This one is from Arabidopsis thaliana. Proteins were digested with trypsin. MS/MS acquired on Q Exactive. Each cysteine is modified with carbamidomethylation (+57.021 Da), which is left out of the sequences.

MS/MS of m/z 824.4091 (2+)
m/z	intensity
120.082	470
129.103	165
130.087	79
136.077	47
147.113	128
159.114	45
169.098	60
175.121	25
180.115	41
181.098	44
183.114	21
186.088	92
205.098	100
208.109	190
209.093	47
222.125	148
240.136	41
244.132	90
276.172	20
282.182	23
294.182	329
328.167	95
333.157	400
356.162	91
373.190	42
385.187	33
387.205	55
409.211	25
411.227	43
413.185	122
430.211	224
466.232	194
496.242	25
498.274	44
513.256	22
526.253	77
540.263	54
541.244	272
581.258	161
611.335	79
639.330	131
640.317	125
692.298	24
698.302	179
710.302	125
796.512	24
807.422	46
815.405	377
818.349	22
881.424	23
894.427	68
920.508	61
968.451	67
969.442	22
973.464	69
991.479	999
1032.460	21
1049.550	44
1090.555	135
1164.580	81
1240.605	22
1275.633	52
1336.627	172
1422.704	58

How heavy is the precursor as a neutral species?
First m/z − 1.00728, then × 2: 1646.804 Da.

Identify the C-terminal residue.
Lysine, written K.

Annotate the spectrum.
immonium F (120.082), y(1)-H2O (129.103), y(1)-NH3 (130.087), y(1) (147.113), int. PA (169.098), int. GQ (186.088), int. FG (205.098), b(2)-H2O (208.109), b(2)-NH3 (209.093), y(2)-H2O (276.172), int. PAI (282.182), y(2) (294.182), int. FGQ (333.157), b(3)-NH3 (356.162), b(3) (373.190), y(3) (409.211), int. PAIE (411.227), b(4)-NH3 (413.185), b(4) (430.211), y(4) (466.232), y(9)(2+) (496.242), int. PAIED (526.253), b(5)-H2O (540.263), b(5)-NH3 (541.244), y(5) (581.258), b(6)-H2O (639.330), b(6)-NH3 (640.317), y(6)-H2O (692.298), y(6) (710.302), b(8)-H2O (807.422), parent-H2O(2+) (815.405), y(8) (894.427), b(9)-H2O (920.508), y(9)-H2O (973.464), y(9) (991.479), b(10)-H2O (1049.550), y(10) (1090.555), b(11)-H2O (1164.580), y(12) (1275.633), b(13)-H2O (1336.627), y(13) (1422.704)

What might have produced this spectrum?
QPFGQVPAIEDGDFK - secure

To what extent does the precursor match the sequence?
From the calculated m/z, 824.4043, an error of +5.8 ppm follows.